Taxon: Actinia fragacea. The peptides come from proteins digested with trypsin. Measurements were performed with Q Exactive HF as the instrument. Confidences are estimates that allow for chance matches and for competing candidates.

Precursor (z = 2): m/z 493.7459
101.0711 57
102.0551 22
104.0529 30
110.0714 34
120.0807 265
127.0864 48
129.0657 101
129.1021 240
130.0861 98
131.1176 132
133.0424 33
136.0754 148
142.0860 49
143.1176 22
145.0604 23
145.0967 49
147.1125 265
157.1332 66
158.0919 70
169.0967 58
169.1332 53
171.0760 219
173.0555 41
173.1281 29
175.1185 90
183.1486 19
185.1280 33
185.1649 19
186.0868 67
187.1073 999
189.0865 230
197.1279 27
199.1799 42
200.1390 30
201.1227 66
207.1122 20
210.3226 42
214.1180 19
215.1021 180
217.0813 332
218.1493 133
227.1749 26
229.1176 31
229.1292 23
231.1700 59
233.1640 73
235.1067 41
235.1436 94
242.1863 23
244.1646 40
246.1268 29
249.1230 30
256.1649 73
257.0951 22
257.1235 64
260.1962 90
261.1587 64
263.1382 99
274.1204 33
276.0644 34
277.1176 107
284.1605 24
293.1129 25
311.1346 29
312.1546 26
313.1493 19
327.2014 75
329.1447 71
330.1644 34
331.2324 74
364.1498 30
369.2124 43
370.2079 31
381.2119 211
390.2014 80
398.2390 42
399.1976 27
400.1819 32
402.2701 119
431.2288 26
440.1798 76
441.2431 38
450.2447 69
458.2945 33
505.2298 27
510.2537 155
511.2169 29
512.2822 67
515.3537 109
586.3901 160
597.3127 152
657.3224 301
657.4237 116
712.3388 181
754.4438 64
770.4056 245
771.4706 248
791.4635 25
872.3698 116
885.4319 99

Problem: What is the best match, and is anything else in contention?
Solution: TDLFEYAK
Estimated confidence: very high

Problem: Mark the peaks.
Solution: 102.06 immonium E, 120.08 immonium F, 129.10 y1-18, 130.09 y1-17, 136.08 immonium Y, 147.11 y1, 189.09 a2, 200.14 y2-18, 201.12 y2-17, 217.08 b2, 218.15 y2, 312.15 b3-18, 330.16 b3, 364.15 int(EYA), 381.21 y3, 390.20 int(LFE), 440.18 int(FEY), 505.23 int(DLFE), 510.25 y4, 511.22 int(FEYA), 657.32 y5, 770.41 y6, 885.43 y7
Looks chimeric with: DVNAAIAAIK/2 at m/z 493.29, with 215.10 b2, 260.20 y2, 329.14 b3, 331.23 y3, 400.18 b4, 402.27 y4, 515.35 y5, 586.39 y6, 657.42 y7, 771.47 y8